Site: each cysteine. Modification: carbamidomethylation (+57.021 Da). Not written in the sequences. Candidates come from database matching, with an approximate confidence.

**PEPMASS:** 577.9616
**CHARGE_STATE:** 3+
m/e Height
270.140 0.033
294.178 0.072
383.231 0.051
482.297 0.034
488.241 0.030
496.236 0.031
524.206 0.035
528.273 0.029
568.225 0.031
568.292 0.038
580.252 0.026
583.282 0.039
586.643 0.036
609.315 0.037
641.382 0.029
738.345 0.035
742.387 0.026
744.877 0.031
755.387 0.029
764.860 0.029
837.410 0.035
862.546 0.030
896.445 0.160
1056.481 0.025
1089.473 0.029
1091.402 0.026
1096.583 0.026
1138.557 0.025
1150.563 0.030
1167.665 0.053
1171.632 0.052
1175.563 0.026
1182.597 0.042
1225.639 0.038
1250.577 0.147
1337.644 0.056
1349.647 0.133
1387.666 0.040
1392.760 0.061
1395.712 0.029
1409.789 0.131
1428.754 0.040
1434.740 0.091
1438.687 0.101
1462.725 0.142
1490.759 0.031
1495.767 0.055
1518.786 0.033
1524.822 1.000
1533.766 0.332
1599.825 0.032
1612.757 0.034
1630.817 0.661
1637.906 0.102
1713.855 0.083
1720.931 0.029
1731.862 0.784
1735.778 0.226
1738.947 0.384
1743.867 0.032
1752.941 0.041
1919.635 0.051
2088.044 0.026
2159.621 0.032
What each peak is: 294.18 y2 +FK; 738.35 y6; 837.41 y7 +V; 1250.58 y10 +FEH; 1349.65 y11 +V; 1462.73 y12 +L; 1533.77 y13 +A; 1630.82 y14 +P; 270.14 b3 +TPA; 383.23 b4 +L; 482.30 b5 +V; 1438.69 b13; 1731.86 prec
Candidates: {"TPALVFEHVNNTDFK": 0.99}
PTMs: none
Formula: C79H118N20O24
Calculated mass: 1730.8628 Da
Explained intensity: 41%
Bonds covered: 8 of 14
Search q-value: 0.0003
Source protein: Casein kinase II subunit alpha (Csnk2a1, Q60737)
Location: 108-122
Species: Mus musculus
Precursor neutral mass: 1730.863 Da
Stretches of unproven order: F6-H8, N10-D13, F14-K15

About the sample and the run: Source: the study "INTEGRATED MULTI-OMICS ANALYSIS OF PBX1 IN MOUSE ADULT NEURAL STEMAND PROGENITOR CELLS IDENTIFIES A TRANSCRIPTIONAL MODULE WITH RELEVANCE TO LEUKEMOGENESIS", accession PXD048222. organism=Mus musculus. The digesting enzyme was trypsin. MS/MS acquired on timsTOF Pro 2. The software merged each recognised isotope cluster into one peak at charge 1.